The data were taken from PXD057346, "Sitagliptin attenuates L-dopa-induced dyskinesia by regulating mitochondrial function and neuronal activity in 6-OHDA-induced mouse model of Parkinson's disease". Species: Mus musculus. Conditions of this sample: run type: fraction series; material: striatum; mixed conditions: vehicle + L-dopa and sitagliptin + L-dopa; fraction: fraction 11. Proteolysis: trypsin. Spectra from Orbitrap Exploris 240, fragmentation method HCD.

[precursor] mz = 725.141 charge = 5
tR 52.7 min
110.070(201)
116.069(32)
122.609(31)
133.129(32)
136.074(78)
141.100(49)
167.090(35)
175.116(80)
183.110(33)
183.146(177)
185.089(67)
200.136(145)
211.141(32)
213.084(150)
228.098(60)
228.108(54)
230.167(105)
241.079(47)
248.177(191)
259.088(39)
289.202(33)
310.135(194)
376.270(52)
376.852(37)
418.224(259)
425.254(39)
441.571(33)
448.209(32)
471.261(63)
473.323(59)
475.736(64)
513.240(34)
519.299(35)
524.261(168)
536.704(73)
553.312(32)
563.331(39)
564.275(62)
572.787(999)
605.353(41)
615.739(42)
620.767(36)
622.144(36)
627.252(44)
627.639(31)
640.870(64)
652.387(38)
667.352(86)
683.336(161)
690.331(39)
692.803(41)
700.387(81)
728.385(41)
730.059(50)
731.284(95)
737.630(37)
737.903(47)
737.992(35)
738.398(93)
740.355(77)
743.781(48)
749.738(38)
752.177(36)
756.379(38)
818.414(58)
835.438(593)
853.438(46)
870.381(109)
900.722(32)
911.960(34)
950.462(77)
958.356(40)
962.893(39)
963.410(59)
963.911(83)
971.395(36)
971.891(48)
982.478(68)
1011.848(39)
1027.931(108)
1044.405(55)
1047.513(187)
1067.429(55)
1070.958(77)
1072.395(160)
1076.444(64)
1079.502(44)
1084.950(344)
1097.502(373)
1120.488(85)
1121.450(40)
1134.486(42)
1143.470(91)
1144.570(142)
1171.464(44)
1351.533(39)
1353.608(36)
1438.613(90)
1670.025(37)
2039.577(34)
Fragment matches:
175.12 → y1 +R
425.25 → y3 +HL
553.31 → y4 +Q
667.35 → y5 +N
835.44 → y7 +PA
418.22 → y7++
950.46 → y8 +D
475.74 → y8++
1047.51 → y9 +P
524.26 → y9++
1144.57 → y10 +P
572.79 → y10++
471.26 → b4
683.34 → b6 +PD
740.36 → b7 +G
853.44 → b8 +L
982.48 → b9 +E
1097.50 → b10 +D
1438.61 → b13 +PED
963.41 → b17++
1027.93 → b18++ +E
1084.95 → b19++ +N
1134.49 → b20++ +V
818.41 → y7-NH3
564.28 → y10-NH3++
1079.50 → b10-H2O
1076.44 → b19-NH3++
200.14 → a2
183.15 → int(PI-CO)
185.09 → int(PD-CO)
211.14 → int(PI)
213.08 → int(PD)
310.14 → int(PPD)
627.25 → int(PDGLED)
110.07 → Imm-H
963.91 → b17++ isotope
Peptide call: NLSRPDGLEDPEDSREDENVPIPPDPANQHLR [0.99]
Chemical formula: C151H237N47O57; Theoretical neutral mass: 3620.7091 Da; Explained intensity: 62%; Bonds covered: 19 of 31; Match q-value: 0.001; Species: Mus musculus; Order taken from the database: N1-R4, P5-D6, P11-D13, S14-D17, P21-I22, P26-A27, H30-L31